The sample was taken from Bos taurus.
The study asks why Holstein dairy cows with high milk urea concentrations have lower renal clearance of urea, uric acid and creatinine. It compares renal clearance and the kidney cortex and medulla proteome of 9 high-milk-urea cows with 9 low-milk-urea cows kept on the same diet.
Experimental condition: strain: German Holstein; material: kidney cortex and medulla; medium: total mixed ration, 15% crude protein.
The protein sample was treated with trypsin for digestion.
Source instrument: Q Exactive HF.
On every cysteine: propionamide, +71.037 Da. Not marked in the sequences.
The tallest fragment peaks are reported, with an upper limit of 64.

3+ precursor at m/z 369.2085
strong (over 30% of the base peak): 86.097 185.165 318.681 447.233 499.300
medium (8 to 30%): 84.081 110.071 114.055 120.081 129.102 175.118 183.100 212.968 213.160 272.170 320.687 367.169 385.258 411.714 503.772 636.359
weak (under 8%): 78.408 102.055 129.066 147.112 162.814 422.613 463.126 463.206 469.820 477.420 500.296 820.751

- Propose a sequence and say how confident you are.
  VIAGEHNIPR [99%]

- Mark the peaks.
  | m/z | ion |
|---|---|
| 175.118 | y1 |
| 272.170 | y2 |
| 385.258 | y3 |
| 499.300 | y4 |
| 636.359 | y5 |
| 318.681 | y5^2+ |
| 411.714 | y7^2+ |
| 447.233 | y8^2+ |
| 503.772 | y9^2+ |
| 213.160 | b2 |
| 185.165 | a2 |
| 129.066 | int AG |
| 86.097 | imm(L/I) |
| 102.055 | imm(E) |
| 110.071 | imm(H) |

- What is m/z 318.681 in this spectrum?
  The identity of the m/z 318.681 peak is y5^2+: the last 5 residues (HNIPR), charge 2+.

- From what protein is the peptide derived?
  Gamma-glutamylaminecyclotransferase (GGACT, Q0VFX9), residues 68 to 77.

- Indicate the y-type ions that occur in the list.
  y1, y2, y3, y4, y5, y7, y8 and y9.